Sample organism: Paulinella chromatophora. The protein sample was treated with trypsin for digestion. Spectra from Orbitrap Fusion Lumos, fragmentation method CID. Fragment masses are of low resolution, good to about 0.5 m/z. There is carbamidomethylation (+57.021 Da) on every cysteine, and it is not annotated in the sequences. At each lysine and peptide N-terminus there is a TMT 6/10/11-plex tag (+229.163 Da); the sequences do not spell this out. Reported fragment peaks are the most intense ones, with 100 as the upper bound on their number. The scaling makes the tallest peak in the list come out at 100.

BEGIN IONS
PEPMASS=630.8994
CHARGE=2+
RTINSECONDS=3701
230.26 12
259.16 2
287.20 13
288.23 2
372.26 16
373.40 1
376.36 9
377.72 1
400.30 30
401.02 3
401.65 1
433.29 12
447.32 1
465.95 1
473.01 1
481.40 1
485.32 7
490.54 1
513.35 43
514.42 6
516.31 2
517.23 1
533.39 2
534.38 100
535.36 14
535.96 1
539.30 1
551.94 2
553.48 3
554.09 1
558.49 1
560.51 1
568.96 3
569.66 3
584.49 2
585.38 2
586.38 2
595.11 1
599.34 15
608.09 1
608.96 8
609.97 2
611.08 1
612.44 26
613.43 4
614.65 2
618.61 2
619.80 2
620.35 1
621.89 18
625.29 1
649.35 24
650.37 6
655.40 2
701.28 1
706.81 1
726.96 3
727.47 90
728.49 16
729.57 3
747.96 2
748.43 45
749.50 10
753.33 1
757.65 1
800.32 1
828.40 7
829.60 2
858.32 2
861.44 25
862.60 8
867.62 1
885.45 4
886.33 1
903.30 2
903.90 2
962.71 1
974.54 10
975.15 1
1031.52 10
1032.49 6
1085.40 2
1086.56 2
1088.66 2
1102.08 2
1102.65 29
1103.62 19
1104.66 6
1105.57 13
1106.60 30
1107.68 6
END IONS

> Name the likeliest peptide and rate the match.
- GLIVDTGK, probability 0.99

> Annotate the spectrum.
534.38: y3; 727.47: b5; 748.43: y5; 513.35: b3; 400.30: b2; 612.44: b4; 861.44: y6; 649.35: y4; 621.89: parent-18^2+; 372.26: a2; 728.49: b5 isotope; 535.36: y3 isotope; 287.20: b1; 433.29: y2; 749.50: y5 isotope; 974.54: y7; 376.36: y1; 862.60: y6 isotope; 828.40: b6; 485.32: a3; 514.42: b3 isotope; 650.37: y4 isotope; 885.45: b7; 613.43: b4 isotope; 584.49: a4; 886.33: b7 isotope

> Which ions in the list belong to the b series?
b1, b2, b3, b4, b5, b6 and b7.

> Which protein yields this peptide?
polyribonucleotide nucleotidyltransferase (pnp, B1X3J9), residues 315 to 322.